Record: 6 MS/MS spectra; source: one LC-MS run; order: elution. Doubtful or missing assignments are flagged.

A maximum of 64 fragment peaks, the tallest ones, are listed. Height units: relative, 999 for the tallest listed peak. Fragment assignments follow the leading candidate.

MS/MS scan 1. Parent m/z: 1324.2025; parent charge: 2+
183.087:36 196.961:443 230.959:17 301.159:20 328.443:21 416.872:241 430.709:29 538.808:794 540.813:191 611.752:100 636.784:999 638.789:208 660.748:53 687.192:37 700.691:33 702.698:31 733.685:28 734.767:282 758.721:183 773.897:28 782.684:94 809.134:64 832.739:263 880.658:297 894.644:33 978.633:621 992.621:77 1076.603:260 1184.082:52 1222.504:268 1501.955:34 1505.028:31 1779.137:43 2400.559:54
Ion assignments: none
What it could be: not identified

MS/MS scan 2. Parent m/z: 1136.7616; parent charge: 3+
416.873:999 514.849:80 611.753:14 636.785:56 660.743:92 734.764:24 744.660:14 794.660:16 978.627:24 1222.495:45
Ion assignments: none
What it could be: no peptide assigned

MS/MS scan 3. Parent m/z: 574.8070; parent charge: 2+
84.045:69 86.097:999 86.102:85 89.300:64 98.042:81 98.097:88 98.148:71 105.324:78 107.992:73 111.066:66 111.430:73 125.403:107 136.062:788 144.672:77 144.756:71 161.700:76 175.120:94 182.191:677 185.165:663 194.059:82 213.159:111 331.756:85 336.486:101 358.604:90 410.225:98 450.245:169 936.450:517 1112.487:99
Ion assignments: 175.120 y1 | 450.245 y4 | 936.450 y9 | 213.159 b2 | 185.165 a2 | 86.097 Imm-L/I
What it could be:
#1 VIASVNDGFAR	possible

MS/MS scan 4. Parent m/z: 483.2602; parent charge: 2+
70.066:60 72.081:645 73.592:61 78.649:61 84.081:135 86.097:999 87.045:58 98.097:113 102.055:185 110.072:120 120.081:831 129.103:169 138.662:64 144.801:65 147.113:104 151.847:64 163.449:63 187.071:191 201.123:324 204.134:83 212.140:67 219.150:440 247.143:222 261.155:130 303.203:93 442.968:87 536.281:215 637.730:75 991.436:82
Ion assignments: 147.113 y1 | 204.134 y2 | 303.203 y3 | 247.143 b2 | 129.103 y1-H2O | 219.150 a2 | 187.071 internal-GE | 72.081 Imm-V | 84.081 Imm-K-NH3 | 102.055 Imm-E | 120.081 Imm-F
What it could be:
#1 VFVMGEVGK	possible

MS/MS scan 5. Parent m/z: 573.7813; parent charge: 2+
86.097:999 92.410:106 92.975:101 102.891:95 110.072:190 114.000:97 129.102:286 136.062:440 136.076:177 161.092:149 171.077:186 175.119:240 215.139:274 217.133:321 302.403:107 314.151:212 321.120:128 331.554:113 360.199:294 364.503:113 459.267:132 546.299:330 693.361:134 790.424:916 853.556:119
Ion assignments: 175.119 y1 | 360.199 y3 | 459.267 y4 | 546.299 y5 | 693.361 y6 | 790.424 y7
What it could be:
#1 [Gln->pyro-Glu]-QGSTPFSVGQR	confident

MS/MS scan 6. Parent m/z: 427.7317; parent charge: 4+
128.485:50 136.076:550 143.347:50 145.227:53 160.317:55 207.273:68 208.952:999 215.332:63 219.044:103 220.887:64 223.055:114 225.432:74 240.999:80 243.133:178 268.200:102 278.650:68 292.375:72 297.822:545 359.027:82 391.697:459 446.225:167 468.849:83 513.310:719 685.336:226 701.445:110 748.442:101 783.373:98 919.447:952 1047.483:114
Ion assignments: 513.310 y4 | 243.133 b4 2+ | 278.650 b5 2+ | 685.336 b6 | 391.697 b7 2+ | 919.447 b8 | 136.076 Imm-Y
What it could be:
#1 RRGDAEPHYLPQLR	probable

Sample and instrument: Phosphopeptide enrichment by HAMMOC; proteomics LC-MS/MS processed with MaxQuant. The sample was digested using trypsin.